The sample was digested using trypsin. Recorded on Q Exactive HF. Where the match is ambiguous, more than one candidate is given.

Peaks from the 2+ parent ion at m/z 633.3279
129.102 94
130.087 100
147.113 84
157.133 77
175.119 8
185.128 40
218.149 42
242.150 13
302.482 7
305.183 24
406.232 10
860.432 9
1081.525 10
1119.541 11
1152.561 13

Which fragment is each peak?
y(1) 147.113; y(2) 218.149; y(3) 305.183; y(4) 406.232; y(10) 1081.525; y(11) 1152.561; b(2) 185.128; b(3) 242.150; b(8) 860.432; b(11) 1119.541; y(1)-H2O 129.102; y(1)-NH3 130.087; a(2) 157.133

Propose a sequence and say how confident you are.
LAGADRFETSAK
Certainty: 0.99
Other candidates: none in contention

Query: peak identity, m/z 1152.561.
m/z 1152.561 corresponds to y(11), i.e. the last 11 residues (AGADRFETSAK), charge 1+.

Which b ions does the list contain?
b2, b3, b8 and b11.

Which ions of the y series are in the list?
y1, y2, y3, y4, y10 and y11.

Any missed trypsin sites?
1 (after R6).